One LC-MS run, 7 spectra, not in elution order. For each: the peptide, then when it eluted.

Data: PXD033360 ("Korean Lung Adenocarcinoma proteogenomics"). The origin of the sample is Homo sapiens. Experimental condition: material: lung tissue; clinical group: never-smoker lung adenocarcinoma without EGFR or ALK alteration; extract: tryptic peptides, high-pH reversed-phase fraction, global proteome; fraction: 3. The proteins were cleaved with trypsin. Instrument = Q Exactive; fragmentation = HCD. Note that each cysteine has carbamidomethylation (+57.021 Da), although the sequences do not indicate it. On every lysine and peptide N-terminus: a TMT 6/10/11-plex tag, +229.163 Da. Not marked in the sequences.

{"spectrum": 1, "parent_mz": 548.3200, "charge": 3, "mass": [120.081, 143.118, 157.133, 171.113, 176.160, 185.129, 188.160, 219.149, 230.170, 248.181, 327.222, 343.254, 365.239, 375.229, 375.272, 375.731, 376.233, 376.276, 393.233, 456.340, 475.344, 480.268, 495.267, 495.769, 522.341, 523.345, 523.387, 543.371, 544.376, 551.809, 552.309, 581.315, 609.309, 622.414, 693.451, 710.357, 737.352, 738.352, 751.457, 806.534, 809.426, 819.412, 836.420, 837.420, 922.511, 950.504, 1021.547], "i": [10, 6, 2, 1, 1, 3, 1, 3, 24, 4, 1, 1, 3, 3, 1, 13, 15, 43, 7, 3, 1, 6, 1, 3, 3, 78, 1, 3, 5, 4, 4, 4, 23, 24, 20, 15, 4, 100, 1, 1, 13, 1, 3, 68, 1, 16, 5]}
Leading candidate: YSEEVLAVFK (prob. 0.99)
Peak assignments: y(1) +K (376.276), y(2) +F (523.345), y(3) +V (622.414), y(4) +A (693.451), y(5) +L (806.534), b(1) +Y (393.233), b(2) +S (480.268), b(3) +E (609.309), b(4) +E (738.352), b(5) +V (837.420), b(6) +L (950.504), b(7) +A (1021.547), b(5)-H2O (819.412), a(1) (365.239), a(3) (581.315), a(4) (710.357), a(5) (809.426), a(6) (922.511), int(AV-CO) (143.118), int(LA-CO) (157.133), int(AV) (171.113), int(LA) (185.129), imm F (120.081), cleaved tag (230.170)
Recorded at 162.5 min

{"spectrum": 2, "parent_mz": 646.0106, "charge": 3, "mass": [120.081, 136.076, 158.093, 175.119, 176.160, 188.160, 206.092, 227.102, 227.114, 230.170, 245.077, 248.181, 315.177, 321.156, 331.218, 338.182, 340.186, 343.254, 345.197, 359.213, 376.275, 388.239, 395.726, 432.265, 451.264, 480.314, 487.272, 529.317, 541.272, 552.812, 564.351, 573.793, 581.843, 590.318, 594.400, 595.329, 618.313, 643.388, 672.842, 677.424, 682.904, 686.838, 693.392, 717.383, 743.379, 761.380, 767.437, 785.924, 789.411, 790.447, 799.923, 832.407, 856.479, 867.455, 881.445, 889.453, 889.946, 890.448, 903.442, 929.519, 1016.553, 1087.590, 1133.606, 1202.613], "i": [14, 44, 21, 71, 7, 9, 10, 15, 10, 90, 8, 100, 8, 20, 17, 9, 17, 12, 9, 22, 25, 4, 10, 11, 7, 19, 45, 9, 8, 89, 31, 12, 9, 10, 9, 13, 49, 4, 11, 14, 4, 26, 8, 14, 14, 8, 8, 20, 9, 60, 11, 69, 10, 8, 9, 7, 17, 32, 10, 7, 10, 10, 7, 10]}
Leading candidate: EQMVDASRPELLYR (prob. 0.99)
Peak assignments: y(1) +R (175.119), y(2) +Y (338.182), y(3) +L (451.264), y(4) +L (564.351), y(5) +E (693.392), y(6) +P (790.447), y(6)(2+) (395.726), y(9)(2+) +ASR (552.812), y(13)(2+) (789.411), b(1) +E (359.213), b(2) +Q (487.272), b(3) +M (618.313), b(4) +V (717.383), b(5) +D (832.407), b(6) +A (903.442), b(8)(2+) +SR (573.793), b(10)(2+) +PE (686.838), b(11)(2+) +L (743.379), b(12)(2+) +L (799.923), y(1)-NH3 (158.093), y(2)-NH3 (321.156), y(7)-NH3 (929.519), y(8)-NH3 (1016.553), y(9)-NH3 (1087.590), y(10)-NH3 (1202.613), a(1) (331.218), a(3) (590.318), int(PE) (227.102), int(ASR) (315.177), int(PEL) (340.186), imm Y (136.076), cleaved tag (230.170)
Recorded at 123.6 min

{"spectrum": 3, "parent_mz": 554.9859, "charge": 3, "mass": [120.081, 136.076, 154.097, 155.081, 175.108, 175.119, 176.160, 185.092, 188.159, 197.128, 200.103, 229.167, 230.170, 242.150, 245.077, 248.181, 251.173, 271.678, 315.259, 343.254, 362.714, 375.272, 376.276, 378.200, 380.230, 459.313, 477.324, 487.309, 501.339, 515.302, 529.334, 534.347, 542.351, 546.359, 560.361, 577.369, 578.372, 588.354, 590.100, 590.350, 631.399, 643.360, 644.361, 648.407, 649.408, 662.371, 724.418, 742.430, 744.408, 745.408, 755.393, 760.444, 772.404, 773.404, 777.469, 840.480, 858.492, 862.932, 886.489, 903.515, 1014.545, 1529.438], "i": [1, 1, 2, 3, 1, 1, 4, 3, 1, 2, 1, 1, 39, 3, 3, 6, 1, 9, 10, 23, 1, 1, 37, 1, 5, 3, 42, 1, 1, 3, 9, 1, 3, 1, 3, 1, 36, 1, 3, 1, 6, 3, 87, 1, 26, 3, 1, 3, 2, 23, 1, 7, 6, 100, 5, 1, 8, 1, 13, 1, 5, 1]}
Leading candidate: LWDELQATTK (prob. 0.99)
Peak assignments: y(1) +K (376.276), y(2) +T (477.324), y(3) +T (578.372), y(4) +A (649.408), y(5) +Q (777.469), b(1) +L (343.254), b(2) +W (529.334), b(3) +D (644.361), b(4) +E (773.404), b(5) +L (886.489), b(6) +Q (1014.545), y(2)-H2O (459.313), y(3)-H2O (560.361), y(4)-H2O (631.399), y(5)-NH3 (760.444), y(5)-H2O(2+) (380.230), b(4)-H2O (755.393), a(1) (315.259), a(2) (501.339), a(4) (745.408), a(5) (858.492), int(QA) (200.103), int(LQ) (242.150), int(DE) (245.077), cleaved tag (230.170)
Recorded at 156.4 min

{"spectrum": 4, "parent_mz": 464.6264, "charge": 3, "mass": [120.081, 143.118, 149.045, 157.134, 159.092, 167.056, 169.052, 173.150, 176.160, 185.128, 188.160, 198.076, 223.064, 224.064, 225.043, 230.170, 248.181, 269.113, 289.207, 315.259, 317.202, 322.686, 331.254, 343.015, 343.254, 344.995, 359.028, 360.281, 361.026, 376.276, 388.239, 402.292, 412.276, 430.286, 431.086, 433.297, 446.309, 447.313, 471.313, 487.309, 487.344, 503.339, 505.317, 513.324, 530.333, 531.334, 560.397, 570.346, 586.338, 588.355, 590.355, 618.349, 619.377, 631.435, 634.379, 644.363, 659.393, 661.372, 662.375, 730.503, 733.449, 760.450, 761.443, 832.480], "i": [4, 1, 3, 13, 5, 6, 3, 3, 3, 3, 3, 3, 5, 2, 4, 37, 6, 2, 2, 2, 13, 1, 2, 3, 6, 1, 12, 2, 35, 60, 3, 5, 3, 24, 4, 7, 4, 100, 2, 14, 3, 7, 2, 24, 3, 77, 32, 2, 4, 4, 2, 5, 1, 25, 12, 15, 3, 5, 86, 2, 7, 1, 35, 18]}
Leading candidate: SLTMVALAK (prob. 0.99)
Peak assignments: y(1) +K (376.276), y(2) +A (447.313), y(3) +L (560.397), y(4) +A (631.435), y(5) +V (730.503), b(1) +S (317.202), b(2) +L (430.286), b(3) +T (531.334), b(4) +M (662.375), b(5) +V (761.443), b(6) +A (832.480), b(2)-H2O (412.276), b(3)-H2O (513.324), b(4)-H2O (644.363), a(1) (289.207), a(2) (402.292), a(3) (503.339), a(4) (634.379), a(5) (733.449), int(AL-CO) (157.134), int(AL) (185.128), cleaved tag (230.170)
Recorded at 148.3 min

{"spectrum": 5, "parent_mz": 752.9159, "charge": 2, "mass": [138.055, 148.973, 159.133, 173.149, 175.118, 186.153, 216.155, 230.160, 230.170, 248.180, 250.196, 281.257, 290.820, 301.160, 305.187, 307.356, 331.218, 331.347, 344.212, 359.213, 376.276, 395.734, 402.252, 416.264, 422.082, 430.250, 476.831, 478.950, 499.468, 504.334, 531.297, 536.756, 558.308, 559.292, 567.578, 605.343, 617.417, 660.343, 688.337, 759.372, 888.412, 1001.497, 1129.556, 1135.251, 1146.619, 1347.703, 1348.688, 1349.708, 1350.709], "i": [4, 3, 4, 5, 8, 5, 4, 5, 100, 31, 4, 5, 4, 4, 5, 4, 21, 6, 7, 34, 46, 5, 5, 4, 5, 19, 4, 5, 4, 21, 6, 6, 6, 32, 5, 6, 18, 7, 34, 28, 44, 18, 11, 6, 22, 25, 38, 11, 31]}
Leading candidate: EAEEAELQK (prob. 0.99)
Peak assignments: y(1) +K (376.276), y(2) +Q (504.334), y(3) +L (617.417), y(8) (1146.619), b(1) +E (359.213), b(2) +A (430.250), b(3) +E (559.292), b(4) +E (688.337), b(5) +A (759.372), b(6) +E (888.412), b(7) +L (1001.497), b(8) +Q (1129.556), a(1) (331.218), a(2) (402.252), a(3) (531.297), a(4) (660.343), cleaved tag (230.170)
Recorded at 102.1 min

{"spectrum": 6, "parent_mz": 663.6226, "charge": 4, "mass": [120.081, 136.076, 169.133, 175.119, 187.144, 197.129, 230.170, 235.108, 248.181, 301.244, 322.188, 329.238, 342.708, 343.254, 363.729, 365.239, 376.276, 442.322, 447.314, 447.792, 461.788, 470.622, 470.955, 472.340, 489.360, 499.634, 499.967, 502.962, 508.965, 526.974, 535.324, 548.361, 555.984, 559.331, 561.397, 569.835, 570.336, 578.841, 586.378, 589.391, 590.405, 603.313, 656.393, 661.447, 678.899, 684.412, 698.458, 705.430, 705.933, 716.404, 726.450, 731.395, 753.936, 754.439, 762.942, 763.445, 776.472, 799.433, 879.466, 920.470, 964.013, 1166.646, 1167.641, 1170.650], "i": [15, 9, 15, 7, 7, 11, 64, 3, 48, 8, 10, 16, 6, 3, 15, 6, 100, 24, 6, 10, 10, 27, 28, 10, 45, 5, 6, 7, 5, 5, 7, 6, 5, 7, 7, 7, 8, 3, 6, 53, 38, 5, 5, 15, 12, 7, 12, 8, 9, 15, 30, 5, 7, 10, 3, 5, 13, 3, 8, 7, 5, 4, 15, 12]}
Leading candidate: VIFHPVFSVM[Oxidation]VSASEDATIK (prob. 0.90)
Peak assignments: y(1) +K (376.276), y(2) +I (489.360), y(3) +T (590.405), y(4) +A (661.447), y(5) +D (776.472), b(1) +V (329.238), b(2) +I (442.322), b(3) +F (589.391), b(4) +H (726.450), b(4)(2+) (363.729), b(6)(2+) +PV (461.788), b(7)(2+) +F (535.324), b(8)(2+) +S (578.841), b(8)-H2O(2+) (569.835), a(1) (301.244), a(3) (561.397), a(4) (698.458), int(PV-CO) (169.133), int(PV) (197.129), int(FS) (235.108), imm F (120.081), cleaved tag (230.170), b(8)-H2O(2+) 13C (570.336)
Recorded at 146.0 min

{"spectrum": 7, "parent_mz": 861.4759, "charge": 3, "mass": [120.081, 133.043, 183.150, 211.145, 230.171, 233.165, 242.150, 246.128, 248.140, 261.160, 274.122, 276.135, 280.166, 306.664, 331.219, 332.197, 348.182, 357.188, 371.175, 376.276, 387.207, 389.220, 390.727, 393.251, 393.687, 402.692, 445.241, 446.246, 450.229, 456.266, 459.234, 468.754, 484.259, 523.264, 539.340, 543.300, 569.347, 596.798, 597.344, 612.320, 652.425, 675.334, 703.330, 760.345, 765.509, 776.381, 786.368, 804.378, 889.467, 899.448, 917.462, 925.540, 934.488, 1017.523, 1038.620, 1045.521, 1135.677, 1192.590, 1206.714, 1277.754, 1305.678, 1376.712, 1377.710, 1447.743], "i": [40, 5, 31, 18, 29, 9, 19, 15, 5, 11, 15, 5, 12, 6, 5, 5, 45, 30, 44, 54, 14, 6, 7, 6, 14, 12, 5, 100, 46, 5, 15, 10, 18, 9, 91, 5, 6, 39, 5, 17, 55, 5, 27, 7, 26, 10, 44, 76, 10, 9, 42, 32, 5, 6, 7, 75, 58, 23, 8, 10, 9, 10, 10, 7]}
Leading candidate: TDPCTLQFLAAPICLLYK (prob. 0.99)
Peak assignments: y(1) +K (376.276), y(2) +Y (539.340), y(3) +L (652.425), y(4) +L (765.509), y(5) +C (925.540), y(6) +I (1038.620), y(7) +P (1135.677), y(8) +A (1206.714), y(9) +A (1277.754), b(1) +T (331.219), b(2) +D (446.246), b(3) +P (543.300), b(4) +C (703.330), b(5) +T (804.378), b(6) +L (917.462), b(7) +Q (1045.521), b(8) +F (1192.590), b(9) +L (1305.678), b(10) +A (1376.712), b(11) +A (1447.743), b(5)-H2O (786.368), b(6)-H2O (899.448), a(4) (675.334), a(5) (776.381), a(6) (889.467), a(7) (1017.523), int(PI-CO) (183.150), int(PI) (211.145), int(FL-CO) (233.165), int(LQ) (242.150), int(IC-CO) (246.128), int(QF-CO) (248.140), int(FL) (261.160), int(IC) (274.122), int(QF) (276.135), int(FLA) (332.197), int(PIC) (371.175), int(ICL) (387.207), int(LQF) (389.220), int(PICL) (484.259), int(PICLL) (597.344), imm F (120.081), imm C(cam) (133.043), cleaved tag (230.171), b(10) 13C (1377.710)
Recorded at 179.4 min